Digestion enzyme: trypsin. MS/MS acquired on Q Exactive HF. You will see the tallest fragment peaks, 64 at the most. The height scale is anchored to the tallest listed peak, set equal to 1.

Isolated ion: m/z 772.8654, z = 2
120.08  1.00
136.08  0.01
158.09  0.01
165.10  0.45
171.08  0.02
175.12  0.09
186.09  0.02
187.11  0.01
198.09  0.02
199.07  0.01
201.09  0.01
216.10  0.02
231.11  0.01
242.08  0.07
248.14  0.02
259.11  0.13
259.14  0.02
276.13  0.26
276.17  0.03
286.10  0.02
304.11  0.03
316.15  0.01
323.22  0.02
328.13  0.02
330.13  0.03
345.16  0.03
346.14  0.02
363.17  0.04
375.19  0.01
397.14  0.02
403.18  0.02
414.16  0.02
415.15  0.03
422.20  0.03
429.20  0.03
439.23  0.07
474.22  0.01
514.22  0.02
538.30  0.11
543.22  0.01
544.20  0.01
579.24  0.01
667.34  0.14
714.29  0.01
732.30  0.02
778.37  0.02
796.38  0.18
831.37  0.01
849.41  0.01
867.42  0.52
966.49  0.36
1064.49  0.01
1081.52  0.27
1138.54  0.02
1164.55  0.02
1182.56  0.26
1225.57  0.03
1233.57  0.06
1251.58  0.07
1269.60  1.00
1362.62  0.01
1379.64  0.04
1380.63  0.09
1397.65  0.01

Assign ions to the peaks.
  175.12 y1 +R
  276.17 y2 +T
  439.23 y3 +Y
  538.30 y4 +V
  667.34 y5 +E
  796.38 y6 +E
  867.42 y7 +A
  966.49 y8 +V
  1081.52 y9 +D
  1182.56 y10 +T
  1269.60 y11 +S
  1397.65 y12 +Q
  276.13 b2 +FQ
  363.17 b3 +S
  579.24 b5 +TD
  158.09 y1-NH3
  259.14 y2-NH3
  422.20 y3-NH3
  778.37 y6-H2O
  849.41 y7-H2O
  1064.49 y9-NH3
  1164.55 y10-H2O
  1251.58 y11-H2O
  1379.64 y12-H2O
  1380.63 y12-NH3
  259.11 b2-NH3
  345.16 b3-H2O
  346.14 b3-NH3
  248.14 a2
  198.09 internal-QS-H2O
  201.09 internal-AE
  216.10 internal-QS
  286.10 internal-STD-H2O
  304.11 internal-STD
  316.15 internal-TDV
  330.13 internal-AEE
  403.18 internal-STDV
  429.20 internal-VAEE
  120.08 immonium F
  136.08 immonium Y

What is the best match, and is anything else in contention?
#1 FQSTDVAEEVYTR (0.99)

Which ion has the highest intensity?
The m/z 120.08 peak is immonium F, meaning the immonium ion of phenylalanine.

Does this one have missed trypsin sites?
Zero missed sites.